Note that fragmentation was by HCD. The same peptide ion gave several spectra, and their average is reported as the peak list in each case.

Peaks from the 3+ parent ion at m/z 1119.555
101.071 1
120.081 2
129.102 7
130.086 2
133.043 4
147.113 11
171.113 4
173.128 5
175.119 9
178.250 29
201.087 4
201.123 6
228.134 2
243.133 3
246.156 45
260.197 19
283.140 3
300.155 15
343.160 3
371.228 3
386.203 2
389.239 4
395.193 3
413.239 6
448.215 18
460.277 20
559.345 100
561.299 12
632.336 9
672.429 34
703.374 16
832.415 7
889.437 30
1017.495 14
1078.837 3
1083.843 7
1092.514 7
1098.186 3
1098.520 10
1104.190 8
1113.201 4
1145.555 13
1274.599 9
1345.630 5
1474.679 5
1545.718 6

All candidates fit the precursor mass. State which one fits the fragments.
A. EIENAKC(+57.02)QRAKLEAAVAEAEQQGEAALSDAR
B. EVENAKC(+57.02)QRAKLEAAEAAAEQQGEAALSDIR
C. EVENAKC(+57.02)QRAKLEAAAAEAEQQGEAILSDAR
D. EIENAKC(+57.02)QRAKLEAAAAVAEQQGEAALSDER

A

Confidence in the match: confident
Assignments:
| m/z | ion |
|---|---|
| 101.071 | Q immonium |
| 133.043 | C(cam) immonium |
| 175.119 | y1+ |
| 243.133 | b2+ |
| 246.156 | y2+ |
| 300.155 | int(VAE) |
| 371.228 | int(KLE) |
| 448.215 | y4+ |
| 561.299 | y5+ |
| 632.336 | y6+ |
| 703.374 | y7+ |
| 832.415 | y8+ |
| 889.437 | y9+ |
| 1017.495 | y10+ |
| 1145.555 | y11+ |
| 1274.599 | y12+ |
| 1345.630 | y13+ |
| 1474.679 | y14+ |
| 1545.718 | y15+ |